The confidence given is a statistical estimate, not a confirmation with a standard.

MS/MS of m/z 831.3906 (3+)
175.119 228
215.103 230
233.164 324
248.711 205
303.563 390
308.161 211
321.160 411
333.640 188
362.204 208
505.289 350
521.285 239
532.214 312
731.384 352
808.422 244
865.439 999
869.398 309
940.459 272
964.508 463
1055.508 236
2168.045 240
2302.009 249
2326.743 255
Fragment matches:
321.160 → y2
521.285 → y4
808.422 → y7
865.439 → y8
964.508 → y9
532.214 → b4
Likeliest peptide: [Gln->pyro-Glu]-QAYWQIHM[Oxidation]DQLDVGSSLTVC[Propionamide]K
Probability: 90%
PTMs: cyclisation to pyroglutamate on the N-terminus, oxidation on M8 and propionamide on C20
Chemical formula: C109H166N28O35S2
Calculated mass: 2491.1512 Da
Precursor error: -0.5 ppm
Bonds covered: 6 of 20
Measured neutral mass: 2491.150 Da
Order taken from the database: Q1-W4, Q5-D12, S15-L17, T18-V19, C20-K21

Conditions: This one is from Bos taurus. The peptides result from digestion with trypsin. The mass spectrometer used for acquisition was Q Exactive HF.